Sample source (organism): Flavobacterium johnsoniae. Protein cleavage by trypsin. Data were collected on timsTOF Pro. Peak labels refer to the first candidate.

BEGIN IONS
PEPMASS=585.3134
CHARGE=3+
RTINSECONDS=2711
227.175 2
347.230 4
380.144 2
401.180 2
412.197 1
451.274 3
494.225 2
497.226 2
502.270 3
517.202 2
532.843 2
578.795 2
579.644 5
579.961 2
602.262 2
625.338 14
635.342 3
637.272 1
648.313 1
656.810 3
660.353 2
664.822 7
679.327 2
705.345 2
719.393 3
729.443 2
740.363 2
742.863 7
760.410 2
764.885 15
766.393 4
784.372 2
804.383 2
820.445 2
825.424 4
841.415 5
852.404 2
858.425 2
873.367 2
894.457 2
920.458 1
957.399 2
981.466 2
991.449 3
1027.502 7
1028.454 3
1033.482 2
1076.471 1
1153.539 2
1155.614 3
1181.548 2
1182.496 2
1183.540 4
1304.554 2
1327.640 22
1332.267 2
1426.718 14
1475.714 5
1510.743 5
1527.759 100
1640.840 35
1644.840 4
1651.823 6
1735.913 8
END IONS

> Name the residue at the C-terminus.
Lysine [K].

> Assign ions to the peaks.
y3 = 347.23 | y5 = 625.34 | y6 = 740.36 | y7 = 841.42 | y8 = 1027.50 | y11 = 1327.64 | y12 = 1426.72 | y13 = 1527.76 | y14 = 1640.84 | b2 = 227.18 | y12-NH3++ = 705.35 | y13-NH3 = 1510.74 | prec-NH3+++ = 579.64

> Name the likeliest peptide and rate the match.
IITVGDKWTDFMISK (99%)